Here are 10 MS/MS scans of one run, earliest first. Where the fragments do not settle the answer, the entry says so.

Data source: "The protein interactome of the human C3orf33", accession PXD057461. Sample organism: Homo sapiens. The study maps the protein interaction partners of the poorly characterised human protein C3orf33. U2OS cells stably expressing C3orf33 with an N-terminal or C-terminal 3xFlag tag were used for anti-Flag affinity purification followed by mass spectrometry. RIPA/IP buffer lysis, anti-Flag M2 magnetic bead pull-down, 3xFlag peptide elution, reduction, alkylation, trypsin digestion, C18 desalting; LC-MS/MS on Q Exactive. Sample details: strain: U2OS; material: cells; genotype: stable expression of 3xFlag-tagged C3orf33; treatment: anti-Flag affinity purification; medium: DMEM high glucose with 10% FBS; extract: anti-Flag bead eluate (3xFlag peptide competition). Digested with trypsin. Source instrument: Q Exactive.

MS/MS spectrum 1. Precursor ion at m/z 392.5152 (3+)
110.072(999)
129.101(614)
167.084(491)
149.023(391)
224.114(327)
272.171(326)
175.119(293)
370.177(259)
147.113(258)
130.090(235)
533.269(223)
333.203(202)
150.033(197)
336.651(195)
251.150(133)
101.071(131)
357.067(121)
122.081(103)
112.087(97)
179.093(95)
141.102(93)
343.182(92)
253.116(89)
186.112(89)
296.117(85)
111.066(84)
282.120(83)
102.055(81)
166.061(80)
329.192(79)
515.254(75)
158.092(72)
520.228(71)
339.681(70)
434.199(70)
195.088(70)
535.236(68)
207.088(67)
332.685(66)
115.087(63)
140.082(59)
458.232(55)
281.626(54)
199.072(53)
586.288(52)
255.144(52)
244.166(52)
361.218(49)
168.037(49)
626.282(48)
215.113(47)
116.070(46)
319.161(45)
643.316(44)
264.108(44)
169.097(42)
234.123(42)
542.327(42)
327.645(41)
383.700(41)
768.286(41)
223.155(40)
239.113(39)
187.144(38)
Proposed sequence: HGNSHQGE(cam)PR, 65% or HGNSH(cam)QGEPR, 5% or something else, 30%
Ion assignments for the leading candidate: [(175.119, "y1"), (272.171, "y2"), (458.232, "y3"), (515.254, "y4"), (643.316, "y5"), (434.199, "y7++"), (195.088, "b2"), (158.092, "y1-NH3"), (255.144, "y2-NH3"), (626.282, "y5-NH3"), (101.071, "immonium Q"), (110.072, "immonium H"), (112.087, "immonium R-NH3")]

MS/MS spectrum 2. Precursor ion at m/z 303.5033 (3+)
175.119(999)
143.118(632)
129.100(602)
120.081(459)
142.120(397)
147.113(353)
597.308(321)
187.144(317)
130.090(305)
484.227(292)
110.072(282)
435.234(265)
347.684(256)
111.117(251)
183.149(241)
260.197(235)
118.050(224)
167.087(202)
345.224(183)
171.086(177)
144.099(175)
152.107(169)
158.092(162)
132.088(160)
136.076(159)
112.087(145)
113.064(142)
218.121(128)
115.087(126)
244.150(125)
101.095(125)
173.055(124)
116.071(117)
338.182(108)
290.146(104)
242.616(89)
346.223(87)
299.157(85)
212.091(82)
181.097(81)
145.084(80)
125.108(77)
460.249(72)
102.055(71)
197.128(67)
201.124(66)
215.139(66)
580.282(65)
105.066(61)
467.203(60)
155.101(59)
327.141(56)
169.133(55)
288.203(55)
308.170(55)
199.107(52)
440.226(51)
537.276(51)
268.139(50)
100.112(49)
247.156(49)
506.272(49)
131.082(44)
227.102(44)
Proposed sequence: LTPIH(cam)DR, 75% or something else, 25%
Ion assignments: [(175.119, "y1"), (290.146, "y2"), (484.227, "y3"), (242.616, "y3++"), (597.308, "y4"), (299.157, "y4++"), (347.684, "y5++"), (215.139, "b2"), (158.092, "y1-NH3"), (467.203, "y3-NH3"), (580.282, "y4-NH3"), (197.128, "b2-H2O"), (187.144, "a2"), (506.272, "internal TPIH(cam)"), (110.072, "immonium H"), (112.087, "immonium R-NH3")]

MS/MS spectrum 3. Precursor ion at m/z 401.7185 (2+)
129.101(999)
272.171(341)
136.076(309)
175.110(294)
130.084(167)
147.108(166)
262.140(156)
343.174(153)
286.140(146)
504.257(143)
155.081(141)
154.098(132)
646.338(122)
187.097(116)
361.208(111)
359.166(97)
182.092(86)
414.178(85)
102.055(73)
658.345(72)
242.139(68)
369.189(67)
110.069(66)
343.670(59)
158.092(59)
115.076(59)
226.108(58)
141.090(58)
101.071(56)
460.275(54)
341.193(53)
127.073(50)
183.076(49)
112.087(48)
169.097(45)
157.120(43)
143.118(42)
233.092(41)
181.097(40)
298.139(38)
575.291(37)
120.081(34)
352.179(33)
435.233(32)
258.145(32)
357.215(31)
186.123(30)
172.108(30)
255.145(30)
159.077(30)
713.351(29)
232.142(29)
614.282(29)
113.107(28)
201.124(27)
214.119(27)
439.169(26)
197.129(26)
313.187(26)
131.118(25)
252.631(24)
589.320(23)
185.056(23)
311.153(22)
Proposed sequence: (cam)-VGEVVDK, 75% or something else, 25%
Ion assignments: [(262.140, "y2"), (361.208, "y3"), (460.275, "y4"), (589.320, "y5"), (646.338, "y6"), (214.119, "b2"), (129.101, "a1"), (186.123, "a2"), (286.140, "internal GEV"), (102.055, "immonium E")]

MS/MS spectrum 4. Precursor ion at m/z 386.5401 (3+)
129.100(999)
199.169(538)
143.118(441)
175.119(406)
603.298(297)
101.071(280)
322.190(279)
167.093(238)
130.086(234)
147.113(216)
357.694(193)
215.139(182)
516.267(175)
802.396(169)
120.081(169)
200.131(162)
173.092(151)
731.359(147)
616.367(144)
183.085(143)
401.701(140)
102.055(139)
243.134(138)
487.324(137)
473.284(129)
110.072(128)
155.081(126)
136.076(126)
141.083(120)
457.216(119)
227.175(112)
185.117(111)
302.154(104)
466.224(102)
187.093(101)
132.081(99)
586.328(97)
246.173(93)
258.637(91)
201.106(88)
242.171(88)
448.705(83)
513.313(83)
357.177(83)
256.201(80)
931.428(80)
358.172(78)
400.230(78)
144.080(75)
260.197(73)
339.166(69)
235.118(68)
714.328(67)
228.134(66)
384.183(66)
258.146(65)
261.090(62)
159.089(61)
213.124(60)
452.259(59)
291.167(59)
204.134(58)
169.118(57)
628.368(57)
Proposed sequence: LLEAQSH(cam)FR, 90%
Ion assignments: [(175.119, "y1"), (322.190, "y2"), (516.267, "y3"), (258.637, "y3++"), (603.298, "y4"), (302.154, "y4++"), (731.359, "y5"), (802.396, "y6"), (401.701, "y6++"), (931.428, "y7"), (466.224, "y7++"), (227.175, "b2"), (714.328, "y5-NH3"), (357.177, "y5-H2O++"), (457.216, "y7-H2O++"), (101.071, "immonium Q"), (102.055, "immonium E"), (110.072, "immonium H"), (120.081, "immonium F")]

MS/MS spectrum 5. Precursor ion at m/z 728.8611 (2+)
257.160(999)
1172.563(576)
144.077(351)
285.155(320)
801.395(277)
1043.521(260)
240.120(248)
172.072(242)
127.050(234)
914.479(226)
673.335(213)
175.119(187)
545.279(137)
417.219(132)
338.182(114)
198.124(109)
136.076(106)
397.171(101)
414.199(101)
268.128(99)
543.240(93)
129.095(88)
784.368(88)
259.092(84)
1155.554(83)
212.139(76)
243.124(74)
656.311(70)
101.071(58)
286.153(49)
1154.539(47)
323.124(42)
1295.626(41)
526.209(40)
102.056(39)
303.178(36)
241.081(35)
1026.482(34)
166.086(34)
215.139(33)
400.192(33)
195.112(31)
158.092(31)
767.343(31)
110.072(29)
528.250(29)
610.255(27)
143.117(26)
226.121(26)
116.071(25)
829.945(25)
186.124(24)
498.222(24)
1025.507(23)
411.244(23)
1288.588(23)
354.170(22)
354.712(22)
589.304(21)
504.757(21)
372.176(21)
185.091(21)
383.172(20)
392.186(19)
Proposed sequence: (cam)-NIEELQQQNQR, 80% or something else, 20%
Ion assignments: [(175.119, "y1"), (303.178, "y2"), (417.219, "y3"), (545.279, "y4"), (673.335, "y5"), (801.395, "y6"), (914.479, "y7"), (1043.521, "y8"), (1172.563, "y9"), (172.072, "b1"), (285.155, "b2"), (414.199, "b3"), (543.240, "b4"), (1154.539, "b9"), (158.092, "y1-NH3"), (286.153, "y2-NH3"), (400.192, "y3-NH3"), (528.250, "y4-NH3"), (656.311, "y5-NH3"), (1025.507, "y8-H2O"), (268.128, "b2-NH3"), (397.171, "b3-NH3"), (526.209, "b4-NH3"), (144.077, "a1"), (257.160, "a2"), (241.081, "internal EE-H2O"), (259.092, "internal EE"), (372.176, "internal IEE"), (101.071, "immonium Q"), (102.056, "immonium E")]

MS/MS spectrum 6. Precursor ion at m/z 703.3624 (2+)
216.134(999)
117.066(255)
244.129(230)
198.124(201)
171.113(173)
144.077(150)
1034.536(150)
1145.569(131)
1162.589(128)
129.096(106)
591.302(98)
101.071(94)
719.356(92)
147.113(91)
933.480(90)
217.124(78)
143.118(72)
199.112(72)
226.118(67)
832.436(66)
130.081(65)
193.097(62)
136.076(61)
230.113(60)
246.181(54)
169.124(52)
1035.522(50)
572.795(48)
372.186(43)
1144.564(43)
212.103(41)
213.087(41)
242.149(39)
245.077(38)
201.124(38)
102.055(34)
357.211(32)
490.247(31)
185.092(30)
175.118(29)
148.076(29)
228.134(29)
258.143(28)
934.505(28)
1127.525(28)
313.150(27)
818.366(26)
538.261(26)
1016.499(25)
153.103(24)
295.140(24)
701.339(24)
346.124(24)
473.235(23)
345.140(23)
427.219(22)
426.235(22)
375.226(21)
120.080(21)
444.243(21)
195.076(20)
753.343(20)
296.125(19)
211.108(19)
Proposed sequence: (cam)-SVQTTLQTDEVK, 65% or something else, 35%
Ion assignments: [(147.113, "y1"), (246.181, "y2"), (375.226, "y3"), (490.247, "y4"), (591.302, "y5"), (719.356, "y6"), (832.436, "y7"), (933.480, "y8"), (1034.536, "y9"), (1162.589, "y10"), (244.129, "b2"), (372.186, "b3"), (473.235, "b4"), (357.211, "y3-H2O"), (701.339, "y6-H2O"), (1144.564, "y10-H2O"), (1145.569, "y10-NH3"), (572.795, "y10-H2O++"), (226.118, "b2-H2O"), (117.066, "a1"), (216.134, "a2"), (212.103, "internal QT-H2O"), (228.134, "internal VQ"), (230.113, "internal QT"), (242.149, "internal LQ"), (245.077, "internal DE"), (345.140, "internal QTD"), (346.124, "internal TDE"), (444.243, "internal QTTL"), (101.071, "immonium Q"), (102.055, "immonium E")]

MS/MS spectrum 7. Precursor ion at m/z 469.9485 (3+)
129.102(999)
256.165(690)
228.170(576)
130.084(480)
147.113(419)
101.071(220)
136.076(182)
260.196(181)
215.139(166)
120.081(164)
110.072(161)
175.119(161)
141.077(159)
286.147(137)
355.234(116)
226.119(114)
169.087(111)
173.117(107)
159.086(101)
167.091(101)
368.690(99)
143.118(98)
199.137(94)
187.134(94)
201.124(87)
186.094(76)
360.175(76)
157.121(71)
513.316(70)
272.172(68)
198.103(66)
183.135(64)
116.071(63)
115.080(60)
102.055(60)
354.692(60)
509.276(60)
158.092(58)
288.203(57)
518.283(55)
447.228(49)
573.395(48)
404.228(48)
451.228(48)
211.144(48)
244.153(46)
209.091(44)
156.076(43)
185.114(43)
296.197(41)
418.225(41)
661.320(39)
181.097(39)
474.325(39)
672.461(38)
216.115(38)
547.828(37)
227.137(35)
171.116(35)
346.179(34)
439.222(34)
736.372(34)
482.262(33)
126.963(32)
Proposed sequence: ANKLDH(cam)VVTIIK, 60% or (cam)-ANKLDHVVTIIK, 5% or ANKLD(cam)HVVTIIK, 5% or something else, 30%
Ion assignments for the leading candidate: [(147.113, "y1"), (260.196, "y2"), (474.325, "y4"), (573.395, "y5"), (672.461, "y6"), (547.828, "y9++"), (736.372, "b6"), (368.690, "b6++"), (418.225, "b7++"), (518.283, "b9++"), (129.102, "y1-H2O"), (130.084, "y1-NH3"), (360.175, "b6-NH3++"), (509.276, "b9-H2O++"), (158.092, "a2"), (110.072, "immonium H")]

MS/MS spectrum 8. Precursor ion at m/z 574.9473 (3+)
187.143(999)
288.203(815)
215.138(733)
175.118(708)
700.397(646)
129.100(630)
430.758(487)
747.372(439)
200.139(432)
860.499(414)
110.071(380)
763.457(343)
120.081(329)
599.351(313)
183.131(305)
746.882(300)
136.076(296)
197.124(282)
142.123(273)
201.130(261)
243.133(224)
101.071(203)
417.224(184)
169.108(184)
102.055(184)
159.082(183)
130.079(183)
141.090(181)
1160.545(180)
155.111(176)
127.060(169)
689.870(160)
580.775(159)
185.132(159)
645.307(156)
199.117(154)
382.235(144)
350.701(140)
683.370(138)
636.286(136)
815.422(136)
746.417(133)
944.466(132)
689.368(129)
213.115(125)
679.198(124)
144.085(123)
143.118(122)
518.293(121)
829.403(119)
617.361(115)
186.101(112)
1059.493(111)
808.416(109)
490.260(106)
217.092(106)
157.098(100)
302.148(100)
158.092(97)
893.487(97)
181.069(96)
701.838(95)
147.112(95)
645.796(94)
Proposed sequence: (cam)-C(cam)SDSDGLAPPQHLIR, 35% or something else, 65%
Ion assignments: [(175.118, "y1"), (288.203, "y2"), (763.457, "y6"), (382.235, "y6++"), (430.758, "y7++"), (679.198, "b6"), (158.092, "y1-NH3"), (101.071, "immonium Q"), (110.071, "immonium H")]

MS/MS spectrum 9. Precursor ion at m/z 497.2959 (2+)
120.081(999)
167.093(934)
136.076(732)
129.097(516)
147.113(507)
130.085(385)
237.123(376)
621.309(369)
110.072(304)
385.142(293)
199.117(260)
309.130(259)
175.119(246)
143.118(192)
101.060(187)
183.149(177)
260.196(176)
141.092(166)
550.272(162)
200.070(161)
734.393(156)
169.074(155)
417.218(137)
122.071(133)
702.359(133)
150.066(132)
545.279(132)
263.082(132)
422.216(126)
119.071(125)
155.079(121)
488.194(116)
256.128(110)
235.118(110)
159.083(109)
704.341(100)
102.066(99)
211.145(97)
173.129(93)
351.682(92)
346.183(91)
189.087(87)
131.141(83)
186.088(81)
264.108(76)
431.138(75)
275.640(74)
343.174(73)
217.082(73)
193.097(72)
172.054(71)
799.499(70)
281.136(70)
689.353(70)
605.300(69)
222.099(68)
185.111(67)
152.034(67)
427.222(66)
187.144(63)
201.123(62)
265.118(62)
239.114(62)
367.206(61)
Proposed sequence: (cam)-HNIQALLK, 45% or H(cam)NIQALLK, 45%
Ion assignments for the leading candidate: [(147.113, "y1"), (260.196, "y2"), (799.499, "y7"), (309.130, "b2"), (422.216, "b3"), (550.272, "b4"), (275.640, "b4++"), (621.309, "b5"), (734.393, "b6"), (130.085, "y1-NH3"), (167.093, "a1"), (281.136, "a2"), (110.072, "immonium H")]

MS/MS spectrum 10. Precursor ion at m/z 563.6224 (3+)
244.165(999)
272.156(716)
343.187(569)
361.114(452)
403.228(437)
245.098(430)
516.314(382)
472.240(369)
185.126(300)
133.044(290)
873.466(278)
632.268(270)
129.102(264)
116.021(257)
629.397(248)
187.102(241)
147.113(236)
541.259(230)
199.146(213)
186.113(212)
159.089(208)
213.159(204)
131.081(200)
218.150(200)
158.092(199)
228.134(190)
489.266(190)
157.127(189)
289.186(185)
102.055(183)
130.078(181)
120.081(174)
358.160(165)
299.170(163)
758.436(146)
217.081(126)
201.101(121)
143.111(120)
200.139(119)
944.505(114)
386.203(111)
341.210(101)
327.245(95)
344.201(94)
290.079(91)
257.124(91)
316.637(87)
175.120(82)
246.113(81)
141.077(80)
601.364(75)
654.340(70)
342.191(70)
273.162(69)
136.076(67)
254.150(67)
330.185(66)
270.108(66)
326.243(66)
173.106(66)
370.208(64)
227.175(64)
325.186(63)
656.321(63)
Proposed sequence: (cam)-TIAEC(cam)LADELINAAK, 75% or something else, 25%
Ion assignments: [(147.113, "y1"), (218.150, "y2"), (289.186, "y3"), (403.228, "y4"), (516.314, "y5"), (629.397, "y6"), (758.436, "y7"), (873.466, "y8"), (944.505, "y9"), (472.240, "b4"), (632.268, "b5"), (129.102, "y1-H2O"), (200.139, "y2-H2O"), (386.203, "y4-NH3"), (254.150, "b2-H2O"), (325.186, "b3-H2O"), (131.081, "a1"), (244.165, "a2"), (257.124, "internal NAA"), (299.170, "internal INA"), (358.160, "internal DEL"), (361.114, "internal AEC(cam)"), (370.208, "internal INAA"), (102.055, "immonium E"), (133.044, "immonium C(cam)")]